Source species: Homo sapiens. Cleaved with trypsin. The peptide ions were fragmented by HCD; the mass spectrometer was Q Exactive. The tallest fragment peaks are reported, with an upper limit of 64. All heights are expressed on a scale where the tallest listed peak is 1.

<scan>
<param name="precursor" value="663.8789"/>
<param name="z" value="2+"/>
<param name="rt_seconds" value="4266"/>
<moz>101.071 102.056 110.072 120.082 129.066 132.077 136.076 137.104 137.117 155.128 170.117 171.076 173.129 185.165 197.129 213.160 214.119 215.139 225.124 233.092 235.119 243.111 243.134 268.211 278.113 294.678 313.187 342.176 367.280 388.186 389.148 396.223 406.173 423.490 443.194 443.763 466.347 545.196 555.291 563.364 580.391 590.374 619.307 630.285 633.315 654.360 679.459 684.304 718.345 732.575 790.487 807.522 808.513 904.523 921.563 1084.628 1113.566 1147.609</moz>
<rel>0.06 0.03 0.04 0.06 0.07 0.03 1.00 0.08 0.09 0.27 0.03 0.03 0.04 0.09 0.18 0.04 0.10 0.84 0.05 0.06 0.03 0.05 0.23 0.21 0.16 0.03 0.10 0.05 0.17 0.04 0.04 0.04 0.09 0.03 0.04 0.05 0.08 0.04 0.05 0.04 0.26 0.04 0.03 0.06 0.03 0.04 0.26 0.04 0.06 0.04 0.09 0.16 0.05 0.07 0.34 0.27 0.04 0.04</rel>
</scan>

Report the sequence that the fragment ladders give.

Precursor at m/z 663.8789 and 2+, hence neutral mass 1325.743 Da.

y ladder (C-terminus first), start = water + proton (19.018):
y1 155.128: +136.110 = K(+8.01)
y2 268.211: +113.083 = L/I
y3 367.280: +99.069 = V
y4 466.347: +99.067 = V
y5 580.391: +114.044 = N
y6 679.459: +99.068 = V
y7 807.522: +128.063 = Q
y8 921.563: +114.041 = N
y9 1084.628: +163.065 = Y
Going from the last y ion to the whole peptide (MH+): 242.12 = a gap that fits E + L/I, or K + N (order open)

Together the steps give [242.12]YNQVNVVLK[Label:13C(6)15N(2)], with each open stretch written as its mass. Read L as L or I.

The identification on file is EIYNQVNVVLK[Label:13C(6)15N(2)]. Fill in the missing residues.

The gap of 242.12 is EI, calculated 242.127.
Total: 1325.743 Da calculated, 1325.743 Da from the precursor.

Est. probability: 0.99
What each peak is: 101.071 -> imm. Q | 102.056 -> a1 | 136.076 -> imm. Y | 137.117 -> y1-H2O | 155.128 -> y1 | 185.165 -> internal VL-CO | 213.160 -> internal VL | 214.119 -> internal VN | 215.139 -> a2 | 225.124 -> b2-H2O | 243.111 -> internal NQ | 243.134 -> b2 | 268.211 -> y2 | 278.113 -> internal YN | 313.187 -> internal VNV | 342.176 -> internal NQV | 367.280 -> y3 | 388.186 -> b3-H2O | 406.173 -> internal YNQ | 466.347 -> y4 | 563.364 -> y5-NH3 | 580.391 -> y5 | 630.285 -> b5-H2O | 679.459 -> y6 | 790.487 -> y7-NH3 | 807.522 -> y7 | 921.563 -> y8 | 1084.628 -> y9